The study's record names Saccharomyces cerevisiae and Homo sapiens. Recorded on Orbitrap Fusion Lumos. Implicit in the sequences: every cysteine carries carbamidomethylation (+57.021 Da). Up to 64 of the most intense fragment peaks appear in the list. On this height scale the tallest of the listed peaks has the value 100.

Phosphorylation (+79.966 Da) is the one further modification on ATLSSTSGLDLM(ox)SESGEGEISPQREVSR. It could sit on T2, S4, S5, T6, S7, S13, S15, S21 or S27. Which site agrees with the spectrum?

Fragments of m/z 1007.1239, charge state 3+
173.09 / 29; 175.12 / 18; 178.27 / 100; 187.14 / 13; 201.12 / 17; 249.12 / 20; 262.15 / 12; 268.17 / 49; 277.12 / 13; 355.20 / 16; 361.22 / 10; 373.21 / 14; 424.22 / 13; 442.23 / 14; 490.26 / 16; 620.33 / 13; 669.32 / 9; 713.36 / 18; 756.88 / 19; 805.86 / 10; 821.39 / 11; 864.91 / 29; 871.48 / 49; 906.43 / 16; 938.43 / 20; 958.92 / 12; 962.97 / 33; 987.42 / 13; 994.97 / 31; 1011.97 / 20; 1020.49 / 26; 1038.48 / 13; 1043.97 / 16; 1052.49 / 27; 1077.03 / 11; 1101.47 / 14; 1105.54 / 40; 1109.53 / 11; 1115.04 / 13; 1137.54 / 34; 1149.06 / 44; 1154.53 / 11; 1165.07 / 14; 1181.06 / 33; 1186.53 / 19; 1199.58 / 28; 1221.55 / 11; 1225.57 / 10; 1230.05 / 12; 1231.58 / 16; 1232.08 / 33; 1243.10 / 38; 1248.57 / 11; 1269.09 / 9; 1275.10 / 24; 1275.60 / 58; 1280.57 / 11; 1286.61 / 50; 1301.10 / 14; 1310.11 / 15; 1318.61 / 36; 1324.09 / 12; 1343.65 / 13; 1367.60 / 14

The evidence from y11 2+ at 669.32 and y8 at 1038.48 fits S21 and not S15. For y2 at 262.15, y4 at 490.26 and y7 at 871.48, S21 gives a match and placement on S27 gives none. y11 2+ at 669.32, y14 2+ at 805.86 and y8 at 1038.48: consistent with S21, not with S13. So it is S21: ATLSSTSGLDLM(ox)SESGEGEIS(ph)PQREVSR.

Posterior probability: 99%
Peak annotations:
* 175.12 = y1
* 262.15 = y2
* 361.22 = y3
* 490.26 = y4
* 871.48 = y7
* 1038.48 = y8
* 669.32 = y11 2+
* 805.86 = y14 2+
* 987.42 = y17 2+
* 1043.97 = y18 2+
* 1101.47 = y19 2+
* 1186.53 = y21 2+
* 1230.05 = y22 2+
* 1324.09 = y24 2+
* 1367.60 = y25 2+
* 173.09 = b2
* 373.21 = b4
* 620.33 = y11-H3PO4 2+
* 713.36 = y13-H3PO4 2+
* 756.88 = y14-H3PO4 2+
* 821.39 = y15-H3PO4 2+
* 864.91 = y16-H3PO4 2+
* 938.43 = y17-H3PO4 2+
* 994.97 = y18-H3PO4 2+
* 1011.97 = y18-CH4SO 2+
* 1052.49 = y19-H3PO4 2+
* 1137.54 = y21-H3PO4 2+
* 1154.53 = y21-CH4SO 2+
* 1181.06 = y22-H3PO4 2+
* 1231.58 = y23-H3PO4 2+
* 1275.10 = y24-H3PO4 2+
* 1318.61 = y25-H3PO4 2+
* 268.17 = b3-H2O
* 355.20 = b4-H2O
* 442.23 = b5-H2O
* 201.12 = internal LS
* 1232.08 = y23-H3PO4 2+ M+1
* 1275.60 = y24-H3PO4 2+ M+1